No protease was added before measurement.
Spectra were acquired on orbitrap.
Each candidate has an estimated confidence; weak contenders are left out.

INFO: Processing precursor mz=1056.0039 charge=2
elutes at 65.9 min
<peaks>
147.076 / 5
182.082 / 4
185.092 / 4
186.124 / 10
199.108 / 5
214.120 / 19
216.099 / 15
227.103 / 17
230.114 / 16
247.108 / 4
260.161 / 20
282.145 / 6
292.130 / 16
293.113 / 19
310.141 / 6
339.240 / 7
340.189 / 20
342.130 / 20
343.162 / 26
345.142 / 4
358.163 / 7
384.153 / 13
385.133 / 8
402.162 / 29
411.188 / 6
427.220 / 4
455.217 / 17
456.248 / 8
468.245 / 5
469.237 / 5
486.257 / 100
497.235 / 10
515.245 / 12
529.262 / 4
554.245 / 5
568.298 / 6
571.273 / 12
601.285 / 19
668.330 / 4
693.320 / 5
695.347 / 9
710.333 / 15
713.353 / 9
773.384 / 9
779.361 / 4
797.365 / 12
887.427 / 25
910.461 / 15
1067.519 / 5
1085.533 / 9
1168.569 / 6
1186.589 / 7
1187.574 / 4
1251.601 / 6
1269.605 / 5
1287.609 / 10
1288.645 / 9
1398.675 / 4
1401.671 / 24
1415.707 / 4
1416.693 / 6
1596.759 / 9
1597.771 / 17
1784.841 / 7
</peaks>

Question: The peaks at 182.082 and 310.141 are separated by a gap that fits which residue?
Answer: A difference of 128.059 is observed; it matches glutamine (Q), residue mass 128.059.

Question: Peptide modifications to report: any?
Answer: No modification to report.

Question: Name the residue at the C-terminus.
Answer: Tyrosine, written Y.

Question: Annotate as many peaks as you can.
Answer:
| m/z | ion |
|---|---|
| 182.08 | y1+ +Y |
| 310.14 | y2+ +Q |
| 411.19 | y3+ +T |
| 710.33 | y6+ +PTT |
| 1596.76 | y14+ |
| 216.10 | b2+ +NT |
| 345.14 | b3+ +E |
| 402.16 | b4+ +G |
| 515.25 | b5+ +I |
| 1401.67 | b13+ |
| 292.13 | y2-H2O+ |
| 293.11 | y2-NH3+ |
| 693.32 | y6-NH3+ |
| 384.15 | b4-H2O+ |
| 385.13 | b4-NH3+ |
| 497.24 | b5-H2O+ |
| 1269.61 | b12-H2O+ |
| 1784.84 | b17-NH3+ |
| 339.24 | int(PIK) |
| 529.26 | int(PTTTQ) |

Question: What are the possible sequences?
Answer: NTEGIPIKSTMDNPTTTQY
ID confidence: 99%